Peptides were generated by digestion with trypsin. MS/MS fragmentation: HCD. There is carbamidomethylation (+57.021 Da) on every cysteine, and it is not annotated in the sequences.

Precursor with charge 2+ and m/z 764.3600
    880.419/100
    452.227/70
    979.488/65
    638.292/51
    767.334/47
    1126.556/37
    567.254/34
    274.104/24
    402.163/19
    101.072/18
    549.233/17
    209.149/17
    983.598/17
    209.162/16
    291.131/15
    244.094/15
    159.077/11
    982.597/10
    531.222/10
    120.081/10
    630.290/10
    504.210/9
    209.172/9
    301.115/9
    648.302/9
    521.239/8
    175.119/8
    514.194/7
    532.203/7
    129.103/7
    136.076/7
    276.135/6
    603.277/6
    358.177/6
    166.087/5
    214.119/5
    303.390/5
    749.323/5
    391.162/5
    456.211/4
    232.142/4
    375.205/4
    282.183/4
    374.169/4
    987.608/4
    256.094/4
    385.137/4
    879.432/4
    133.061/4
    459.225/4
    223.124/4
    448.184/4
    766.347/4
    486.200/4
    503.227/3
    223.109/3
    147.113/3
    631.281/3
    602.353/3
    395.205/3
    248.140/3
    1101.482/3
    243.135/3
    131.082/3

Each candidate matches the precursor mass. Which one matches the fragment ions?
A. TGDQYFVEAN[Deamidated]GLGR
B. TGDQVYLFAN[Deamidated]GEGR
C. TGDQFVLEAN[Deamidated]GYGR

Answer: C

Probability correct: 99%
Fragment matches: {"y(8)": 880.419, "y(4)": 452.227, "y(9)": 979.488, "y(6)": 638.292, "y(7)": 767.334, "y(10)": 1126.556, "y(5)": 567.254, "b(3)": 274.104, "b(4)": 402.163, "Imm-Q": 101.072, "b(5)": 549.233, "internal-DQ": 244.094, "b(2)": 159.077, "b(5)-H2O": 531.222, "Imm-F": 120.081, "b(6)-H2O": 630.290, "internal-GDQ": 301.115, "b(6)": 648.302, "a(5)": 521.239, "y(1)": 175.119, "b(5)-NH3": 532.203, "Imm-Y": 136.076, "internal-QF": 276.135, "y(7)-H2O": 749.323, "internal-DQF": 391.162, "y(2)": 232.142, "internal-QFV": 375.205, "a(4)": 374.169, "b(3)-H2O": 256.094, "b(4)-NH3": 385.137, "internal-GDQF": 448.184, "y(3)": 395.205, "internal-QF-CO": 248.140, "internal-LE": 243.135, "a(2)": 131.082}